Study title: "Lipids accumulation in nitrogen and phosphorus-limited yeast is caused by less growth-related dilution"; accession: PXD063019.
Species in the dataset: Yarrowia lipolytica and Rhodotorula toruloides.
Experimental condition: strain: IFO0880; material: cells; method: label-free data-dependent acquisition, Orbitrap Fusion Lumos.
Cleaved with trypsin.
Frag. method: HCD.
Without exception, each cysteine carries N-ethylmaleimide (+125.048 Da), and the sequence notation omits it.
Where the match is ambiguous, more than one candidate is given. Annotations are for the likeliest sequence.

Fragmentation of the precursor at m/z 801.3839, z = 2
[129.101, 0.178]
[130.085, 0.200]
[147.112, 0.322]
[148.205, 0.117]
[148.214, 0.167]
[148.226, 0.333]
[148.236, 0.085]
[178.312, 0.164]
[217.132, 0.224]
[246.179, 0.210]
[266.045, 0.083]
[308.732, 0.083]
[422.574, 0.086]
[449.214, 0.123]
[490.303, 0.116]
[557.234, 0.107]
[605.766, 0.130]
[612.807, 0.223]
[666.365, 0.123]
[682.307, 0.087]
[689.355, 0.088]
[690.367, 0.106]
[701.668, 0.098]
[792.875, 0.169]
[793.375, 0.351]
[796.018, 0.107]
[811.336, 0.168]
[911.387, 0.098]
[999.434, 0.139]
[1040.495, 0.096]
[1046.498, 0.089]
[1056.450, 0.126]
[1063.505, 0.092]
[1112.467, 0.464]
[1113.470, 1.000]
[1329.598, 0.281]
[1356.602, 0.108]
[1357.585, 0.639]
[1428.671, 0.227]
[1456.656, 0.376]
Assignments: 147.11 is y(1), 246.18 is y(2), 490.30 is y(4), 449.21 is b(3), 911.39 is b(7), 1112.47 is b(10), 1356.60 is b(12), 129.10 is y(1)-H2O, 130.09 is y(1)-NH3, 792.88 is precursor-NH3^2
ID: RYETMETSGGPFVK
Probability: 90%
Modifications: none | Theoretical neutral mass: 1600.7555 Da | Observed mass: 1600.753 Da | Residues the ladder does not order: R1-E3, T4-T7, S8-G10, P11-F12